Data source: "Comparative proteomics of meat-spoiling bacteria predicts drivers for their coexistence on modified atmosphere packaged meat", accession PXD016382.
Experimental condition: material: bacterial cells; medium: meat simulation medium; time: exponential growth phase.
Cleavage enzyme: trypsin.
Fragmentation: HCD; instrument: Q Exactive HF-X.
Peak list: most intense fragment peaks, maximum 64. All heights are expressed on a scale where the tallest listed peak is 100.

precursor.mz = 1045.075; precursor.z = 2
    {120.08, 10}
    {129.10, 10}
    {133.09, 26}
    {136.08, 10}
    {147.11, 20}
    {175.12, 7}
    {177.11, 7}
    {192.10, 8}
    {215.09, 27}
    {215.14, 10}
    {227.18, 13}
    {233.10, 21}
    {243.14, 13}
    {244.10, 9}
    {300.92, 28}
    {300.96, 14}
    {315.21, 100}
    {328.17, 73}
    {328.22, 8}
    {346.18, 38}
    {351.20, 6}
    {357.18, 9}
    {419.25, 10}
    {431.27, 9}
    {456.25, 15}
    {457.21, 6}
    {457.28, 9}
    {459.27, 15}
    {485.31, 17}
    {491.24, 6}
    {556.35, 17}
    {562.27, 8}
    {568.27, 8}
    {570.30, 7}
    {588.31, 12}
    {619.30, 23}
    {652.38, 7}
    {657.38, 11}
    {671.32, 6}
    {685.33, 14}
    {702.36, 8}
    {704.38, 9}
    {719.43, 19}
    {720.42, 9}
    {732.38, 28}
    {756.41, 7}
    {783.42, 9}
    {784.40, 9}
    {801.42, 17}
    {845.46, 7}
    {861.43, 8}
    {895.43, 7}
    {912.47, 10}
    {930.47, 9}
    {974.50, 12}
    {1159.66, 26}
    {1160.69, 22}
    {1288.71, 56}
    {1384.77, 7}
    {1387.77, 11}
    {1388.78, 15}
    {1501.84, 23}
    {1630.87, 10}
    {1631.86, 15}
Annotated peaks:
147.11 y1 +K
315.21 y3 +PA
485.31 y5 +GI
556.35 y6 +A
719.43 y7 +Y
1159.66 y11
1288.71 y12 +E
1387.77 y13 +V
1501.84 y14 +N
1630.87 y15 +E
233.10 b2 +MT
346.18 b3 +I
459.27 b4 +L
588.31 b5 +E
702.36 b6 +N
801.42 b7 +V
930.47 b8 +E
129.10 y1-H2O
215.09 b2-H2O
328.17 b3-H2O
570.30 b5-H2O
685.33 b6-NH3
783.42 b7-H2O
784.40 b7-NH3
912.47 b8-H2O
431.27 a4
215.14 int. TI
227.18 int. IL
243.14 int. LE
244.10 int. EN
357.18 int. LEN
456.25 int. LENV
491.24 int. PMVY
619.30 int. PMVYAG
136.08 Imm-Y
1631.86 y15 iso1
Matches:
#1 MTILENVELPMVYAGIPAK 99%
Backbone bonds with an ion: 12 of 18
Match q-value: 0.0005
Taxon: Carnobacterium maltaromaticum
Order taken from the database: M1-T2, L9-V12, G15-I16, P17-A18